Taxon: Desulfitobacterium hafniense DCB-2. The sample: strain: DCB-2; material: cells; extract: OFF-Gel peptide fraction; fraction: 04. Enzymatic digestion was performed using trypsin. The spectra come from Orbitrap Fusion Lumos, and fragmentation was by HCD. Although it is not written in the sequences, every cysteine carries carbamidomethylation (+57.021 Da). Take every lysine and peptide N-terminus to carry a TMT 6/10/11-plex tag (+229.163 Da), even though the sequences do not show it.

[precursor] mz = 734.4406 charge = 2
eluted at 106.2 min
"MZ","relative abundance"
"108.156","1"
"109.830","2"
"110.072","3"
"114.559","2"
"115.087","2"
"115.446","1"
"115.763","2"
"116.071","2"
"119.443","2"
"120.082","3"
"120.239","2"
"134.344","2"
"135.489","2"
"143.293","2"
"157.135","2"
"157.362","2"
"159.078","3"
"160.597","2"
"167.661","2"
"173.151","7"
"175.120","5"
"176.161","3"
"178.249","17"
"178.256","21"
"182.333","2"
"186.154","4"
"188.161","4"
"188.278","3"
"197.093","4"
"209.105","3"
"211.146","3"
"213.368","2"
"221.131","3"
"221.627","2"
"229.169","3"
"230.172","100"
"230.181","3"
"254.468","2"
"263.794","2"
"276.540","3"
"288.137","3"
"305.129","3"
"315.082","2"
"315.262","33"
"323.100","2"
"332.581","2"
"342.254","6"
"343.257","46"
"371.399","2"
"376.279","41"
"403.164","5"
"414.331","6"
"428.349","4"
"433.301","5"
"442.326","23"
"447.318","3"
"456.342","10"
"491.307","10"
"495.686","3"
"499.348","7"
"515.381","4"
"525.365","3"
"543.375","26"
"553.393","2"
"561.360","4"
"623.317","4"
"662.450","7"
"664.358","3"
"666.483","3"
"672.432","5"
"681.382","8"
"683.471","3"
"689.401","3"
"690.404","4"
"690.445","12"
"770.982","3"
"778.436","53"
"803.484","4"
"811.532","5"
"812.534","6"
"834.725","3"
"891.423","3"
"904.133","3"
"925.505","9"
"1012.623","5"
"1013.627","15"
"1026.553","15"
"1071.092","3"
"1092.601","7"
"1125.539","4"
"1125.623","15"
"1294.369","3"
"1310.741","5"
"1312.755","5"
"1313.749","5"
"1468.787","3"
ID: IVTFPW[+3.9949]DK
Est. probability: 0.90
Could also be: none found
PTMs: oxidation to kynurenine on W6; Calculated mass: 1466.8539 Da; Precursor mass error: +8.7 ppm; Share of listed intensity explained: 61%; Protein: nitrite reductase (cytochrome; ammonia-forming) (Dhaf_4234, B8FUH1); Protein's organism: Desulfitobacterium hafniense; Order not shown by the fragments: none
Fragment ions: 376.279 y1; 491.307 y2; 681.382 y3; 778.436 y4; 925.505 y5; 1026.553 y6; 1125.623 y7; 343.257 b1; 442.326 b2; 543.375 b3; 690.445 b4; 1092.601 b7; 664.358 y3-17; 525.365 b3-18; 672.432 b4-18; 315.262 a1; 414.331 a2; 515.381 a3; 662.450 a4; 288.137 int(PW[+3.9949]); 403.164 int(PW[+3.9949]D); 120.082 immonium F; 230.172 intact tag